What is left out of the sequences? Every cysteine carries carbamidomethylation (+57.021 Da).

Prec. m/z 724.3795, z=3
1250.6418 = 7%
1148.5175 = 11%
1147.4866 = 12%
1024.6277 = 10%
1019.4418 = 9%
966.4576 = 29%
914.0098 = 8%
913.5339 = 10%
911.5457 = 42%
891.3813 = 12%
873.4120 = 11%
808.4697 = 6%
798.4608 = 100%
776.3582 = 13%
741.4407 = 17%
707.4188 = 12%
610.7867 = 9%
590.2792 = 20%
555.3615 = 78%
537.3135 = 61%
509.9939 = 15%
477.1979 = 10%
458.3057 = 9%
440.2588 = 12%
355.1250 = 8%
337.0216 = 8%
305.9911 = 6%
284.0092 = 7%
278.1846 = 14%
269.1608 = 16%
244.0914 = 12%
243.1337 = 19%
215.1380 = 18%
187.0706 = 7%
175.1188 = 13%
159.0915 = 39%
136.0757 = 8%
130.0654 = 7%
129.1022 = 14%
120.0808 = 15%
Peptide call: SPEYLWDQQLLGWPAVLR
Reliability: firm, 99%
Calculated mass: 2170.1211 Da; Mass error: -2.0 ppm; Intensity explained: 57%; Species: Homo sapiens; Order not shown by the fragments: S1-Y4, A15-L17
Annotated peaks: immonium Y (136.0757), immonium W (159.0915), y1 (175.1188), int(DQ) (244.0914), y5^2 (278.1846), y4 (458.3057), b4 (477.1979), y5 (555.3615), b5 (590.2792), y6 (741.4407), b6 (776.3582), y7 (798.4608), b7 (891.3813), y8 (911.5457), b8 (1019.4418), y9 (1024.6277), b9 (1147.4866)

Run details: Origin (species): Homo sapiens. Fragmentation was carried out by HCD.